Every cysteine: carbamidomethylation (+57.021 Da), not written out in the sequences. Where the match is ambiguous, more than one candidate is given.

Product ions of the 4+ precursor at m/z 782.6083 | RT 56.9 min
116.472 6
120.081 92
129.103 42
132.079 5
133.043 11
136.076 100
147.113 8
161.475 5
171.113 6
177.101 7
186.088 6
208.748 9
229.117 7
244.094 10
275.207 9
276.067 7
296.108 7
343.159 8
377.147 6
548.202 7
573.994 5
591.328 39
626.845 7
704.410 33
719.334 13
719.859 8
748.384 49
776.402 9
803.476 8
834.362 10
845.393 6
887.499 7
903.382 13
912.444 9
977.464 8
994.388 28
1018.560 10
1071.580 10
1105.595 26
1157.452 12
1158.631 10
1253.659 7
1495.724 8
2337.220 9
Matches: {"KASPDGYDCYFDNVGGEFSNTVIGQMKK": "99%"}
PTMs: only the fixed ones
Theoretical neutral mass: 3126.4063 Da
Error: -0.7 ppm
Intensity explained: 80%
Cleavages seen: 15 of 27
Protein match: Prostaglandin reductase 1 (PTGR1, Q14914)
Location: 205-232
Protein's organism: Homo sapiens
Neutral mass: 3126.404 Da
Annotation: {"y1": 147.11, "y2": 275.21, "y5": 591.33, "y6": 704.41, "y7": 803.48, "y9": 1018.56, "y10": 1105.60, "y11++": 626.85, "y13++": 719.86, "y14++": 748.38, "y17++": 912.44, "b7": 719.33, "b8": 834.36, "b9": 994.39, "b10": 1157.45, "y1-H2O": 129.10, "y8-NH3": 887.50, "y18-NH3++": 977.46, "int IG": 171.11, "int GQ": 186.09, "int GGE": 244.09, "int VGGE": 343.16, "int FDN": 377.15, "F immonium": 120.08, "C(cam) immonium": 133.04, "Y immonium": 136.08}

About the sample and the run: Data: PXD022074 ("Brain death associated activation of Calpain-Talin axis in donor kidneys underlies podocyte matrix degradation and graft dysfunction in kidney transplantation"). The origin of the sample is Homo sapiens. Sample details: run type: fraction series; material: kidney cortex biopsy, pooled; fraction: gel slice 16. Proteins were subjected to digestion with trypsin. Mass spectrometer: Q Exactive HF.